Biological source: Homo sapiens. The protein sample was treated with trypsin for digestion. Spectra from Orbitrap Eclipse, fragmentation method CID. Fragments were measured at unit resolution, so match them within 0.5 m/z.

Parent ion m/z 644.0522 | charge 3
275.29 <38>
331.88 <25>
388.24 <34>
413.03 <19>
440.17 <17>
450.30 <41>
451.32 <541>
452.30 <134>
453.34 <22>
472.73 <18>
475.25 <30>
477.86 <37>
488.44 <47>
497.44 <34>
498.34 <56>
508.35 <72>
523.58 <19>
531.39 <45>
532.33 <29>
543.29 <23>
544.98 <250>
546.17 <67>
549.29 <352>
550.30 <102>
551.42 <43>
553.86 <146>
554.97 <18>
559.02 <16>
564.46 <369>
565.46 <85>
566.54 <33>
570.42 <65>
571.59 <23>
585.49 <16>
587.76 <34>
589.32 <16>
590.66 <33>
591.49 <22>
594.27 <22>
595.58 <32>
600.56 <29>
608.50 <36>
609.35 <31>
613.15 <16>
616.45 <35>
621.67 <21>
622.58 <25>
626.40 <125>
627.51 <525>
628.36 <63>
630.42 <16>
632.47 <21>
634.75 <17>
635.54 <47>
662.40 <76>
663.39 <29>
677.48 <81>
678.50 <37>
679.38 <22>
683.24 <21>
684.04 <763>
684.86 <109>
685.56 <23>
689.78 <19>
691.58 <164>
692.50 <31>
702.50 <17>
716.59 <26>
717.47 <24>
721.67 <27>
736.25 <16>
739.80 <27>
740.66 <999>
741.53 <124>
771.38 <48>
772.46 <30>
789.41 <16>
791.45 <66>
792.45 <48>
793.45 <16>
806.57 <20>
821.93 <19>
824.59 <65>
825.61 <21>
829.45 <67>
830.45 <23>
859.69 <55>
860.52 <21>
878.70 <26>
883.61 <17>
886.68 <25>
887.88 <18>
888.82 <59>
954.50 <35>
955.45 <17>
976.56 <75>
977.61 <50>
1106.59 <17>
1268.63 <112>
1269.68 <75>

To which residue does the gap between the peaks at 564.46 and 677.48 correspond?
Spacing 113.02 -> leucine or isoleucine (L/I), residue mass 113.08.

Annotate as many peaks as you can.
- y1+ +K[+304.2071], 451.32
- y2+ +I, 564.46
- y3+ +L, 677.48
- y4+ +F, 824.59
- y9++, 691.58
- b2+ +[+304.2071]-DE, 549.29
- b7+, 1106.59
- b7++, 553.86
- b9++ +FL, 684.04
- b10++ +I, 740.66
- y4-H2O+, 806.57
- b7-H2O++, 544.98
- y1+ 13C, 452.30
- b2+ 13C, 550.30
- y2+ 13C, 565.46
- y3+ 13C, 678.50
- y4+ 13C, 825.61

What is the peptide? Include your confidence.
[+304.2071]-DEETLTLFLIK[+304.2071]
Confidence in the match: confident

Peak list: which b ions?
b2, b7, b9 and b10.